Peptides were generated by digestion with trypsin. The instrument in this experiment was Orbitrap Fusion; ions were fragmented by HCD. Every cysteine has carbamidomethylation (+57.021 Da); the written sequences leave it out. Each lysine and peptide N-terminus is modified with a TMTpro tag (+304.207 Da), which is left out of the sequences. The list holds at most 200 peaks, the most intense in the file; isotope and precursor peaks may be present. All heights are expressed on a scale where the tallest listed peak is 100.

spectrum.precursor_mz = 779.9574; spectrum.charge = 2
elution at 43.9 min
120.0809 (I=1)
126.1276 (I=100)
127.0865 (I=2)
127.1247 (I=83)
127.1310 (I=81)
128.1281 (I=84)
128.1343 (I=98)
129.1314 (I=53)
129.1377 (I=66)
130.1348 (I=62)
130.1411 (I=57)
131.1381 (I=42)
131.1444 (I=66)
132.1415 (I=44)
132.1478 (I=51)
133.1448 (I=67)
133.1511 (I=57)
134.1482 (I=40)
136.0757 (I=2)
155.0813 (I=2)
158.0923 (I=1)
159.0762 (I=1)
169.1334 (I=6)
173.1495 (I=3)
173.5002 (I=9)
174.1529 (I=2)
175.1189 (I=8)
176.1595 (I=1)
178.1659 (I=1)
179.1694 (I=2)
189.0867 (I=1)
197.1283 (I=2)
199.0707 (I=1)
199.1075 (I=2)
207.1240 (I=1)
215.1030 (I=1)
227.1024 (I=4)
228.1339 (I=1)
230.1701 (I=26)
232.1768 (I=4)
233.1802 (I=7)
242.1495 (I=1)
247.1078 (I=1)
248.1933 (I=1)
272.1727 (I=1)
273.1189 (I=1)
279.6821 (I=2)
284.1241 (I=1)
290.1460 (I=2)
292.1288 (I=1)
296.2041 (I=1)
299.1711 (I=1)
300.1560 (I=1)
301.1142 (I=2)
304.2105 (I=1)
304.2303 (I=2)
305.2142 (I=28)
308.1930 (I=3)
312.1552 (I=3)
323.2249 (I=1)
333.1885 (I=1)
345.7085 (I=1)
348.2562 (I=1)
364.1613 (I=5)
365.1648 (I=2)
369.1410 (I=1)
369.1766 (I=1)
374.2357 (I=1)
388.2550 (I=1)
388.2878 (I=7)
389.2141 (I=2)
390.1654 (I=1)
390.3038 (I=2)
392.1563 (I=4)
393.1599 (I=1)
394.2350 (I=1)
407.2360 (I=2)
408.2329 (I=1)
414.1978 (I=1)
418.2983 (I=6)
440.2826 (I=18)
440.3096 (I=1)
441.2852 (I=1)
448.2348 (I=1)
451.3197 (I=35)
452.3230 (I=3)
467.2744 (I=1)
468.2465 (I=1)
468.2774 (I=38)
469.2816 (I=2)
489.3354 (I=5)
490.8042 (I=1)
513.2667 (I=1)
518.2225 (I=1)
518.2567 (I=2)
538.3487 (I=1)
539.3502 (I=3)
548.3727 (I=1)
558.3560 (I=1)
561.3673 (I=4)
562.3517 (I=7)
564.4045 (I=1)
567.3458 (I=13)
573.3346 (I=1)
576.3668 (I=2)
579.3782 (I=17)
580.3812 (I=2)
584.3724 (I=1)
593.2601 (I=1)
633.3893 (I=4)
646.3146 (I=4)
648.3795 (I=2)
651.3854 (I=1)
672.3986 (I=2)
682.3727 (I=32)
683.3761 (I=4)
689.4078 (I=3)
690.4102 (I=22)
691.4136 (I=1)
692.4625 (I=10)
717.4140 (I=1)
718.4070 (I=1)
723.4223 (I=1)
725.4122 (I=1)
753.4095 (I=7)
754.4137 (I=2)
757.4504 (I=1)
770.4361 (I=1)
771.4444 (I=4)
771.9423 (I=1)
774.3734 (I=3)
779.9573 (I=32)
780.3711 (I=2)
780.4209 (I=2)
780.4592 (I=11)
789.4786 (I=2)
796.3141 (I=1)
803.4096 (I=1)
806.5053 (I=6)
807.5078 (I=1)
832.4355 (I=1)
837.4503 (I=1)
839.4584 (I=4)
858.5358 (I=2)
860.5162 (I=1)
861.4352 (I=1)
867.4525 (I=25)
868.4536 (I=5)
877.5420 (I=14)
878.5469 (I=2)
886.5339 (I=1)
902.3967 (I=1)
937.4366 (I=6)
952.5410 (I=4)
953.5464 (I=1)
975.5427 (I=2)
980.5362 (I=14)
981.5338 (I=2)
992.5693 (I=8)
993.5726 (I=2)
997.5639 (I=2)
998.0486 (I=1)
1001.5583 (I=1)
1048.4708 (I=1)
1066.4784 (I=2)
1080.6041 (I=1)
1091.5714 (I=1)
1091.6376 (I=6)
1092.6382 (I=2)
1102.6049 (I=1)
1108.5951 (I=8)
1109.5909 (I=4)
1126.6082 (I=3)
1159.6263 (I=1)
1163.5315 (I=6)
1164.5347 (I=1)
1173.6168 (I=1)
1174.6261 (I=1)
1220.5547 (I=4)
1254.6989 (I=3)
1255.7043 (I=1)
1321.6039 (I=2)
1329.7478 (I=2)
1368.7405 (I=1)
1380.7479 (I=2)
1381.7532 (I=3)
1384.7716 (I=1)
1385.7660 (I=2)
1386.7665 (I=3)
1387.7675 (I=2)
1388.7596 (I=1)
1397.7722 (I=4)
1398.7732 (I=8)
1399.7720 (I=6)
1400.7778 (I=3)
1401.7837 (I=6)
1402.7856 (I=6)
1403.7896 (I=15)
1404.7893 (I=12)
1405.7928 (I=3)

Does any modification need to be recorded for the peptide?
Nope.

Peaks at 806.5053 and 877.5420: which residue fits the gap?
The distance between the peaks is 71.0367, which fits the residue mass of alanine (A), 71.0371.

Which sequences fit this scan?
YVDANLQK, firm

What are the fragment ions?
451.3197 is y1 | 579.3782 is y2 | 692.4625 is y3 | 806.5053 is y4 | 877.5420 is y5 | 992.5693 is y6 | 1091.6376 is y7 | 468.2774 is b1 | 567.3458 is b2 | 682.3727 is b3 | 753.4095 is b4 | 867.4525 is b5 | 980.5362 is b6 | 1108.5951 is b7 | 561.3673 is y2-H2O | 562.3517 is y2-NH3 | 789.4786 is y4-NH3 | 860.5162 is y5-NH3 | 975.5427 is y6-NH3 | 1091.5714 is b7-NH3 | 440.2826 is a1 | 539.3502 is a2 | 725.4122 is a4 | 839.4584 is a5 | 952.5410 is a6 | 1080.6041 is a7 | 771.4444 is prec-NH3++ | 779.9573 is prec++ | 215.1030 is int. VD | 228.1339 is int. NL | 242.1495 is int. LQ | 299.1711 is int. ANL | 301.1142 is int. DAN | 414.1978 is int. DANL | 136.0757 is imm. Y | 305.2142 is intact tag | 126.1276 is reporter | 127.1247 is reporter | 127.1310 is reporter | 128.1281 is reporter | 128.1343 is reporter | 129.1314 is reporter | 129.1377 is reporter | 130.1348 is reporter | 130.1411 is reporter | 131.1381 is reporter | 131.1444 is reporter | 132.1415 is reporter | 132.1478 is reporter | 133.1448 is reporter | 133.1511 is reporter | 134.1482 is reporter | 441.2852 is a1 13C | 452.3230 is y1 13C | 469.2816 is b1 13C | 580.3812 is y2 13C | 683.3761 is b3 13C | 754.4137 is b4 13C | 771.9423 is prec-NH3++ 13C | 780.4592 is prec++ 13C | 807.5078 is y4 13C | 868.4536 is b5 13C | 878.5469 is y5 13C | 953.5464 is a6 13C | 981.5338 is b6 13C | 993.5726 is y6 13C | 1092.6382 is y7 13C | 1109.5909 is b7 13C

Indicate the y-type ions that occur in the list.
y1, y2, y3, y4, y5, y6 and y7.

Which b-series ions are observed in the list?
b1, b2, b3, b4, b5, b6 and b7.

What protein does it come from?
Mortality factor 4-like protein 1 (Morf4l1, Q6AYU1), residues 65 to 72.

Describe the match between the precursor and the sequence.
The calculated m/z comes out at 779.9579, for an error of -0.6 ppm.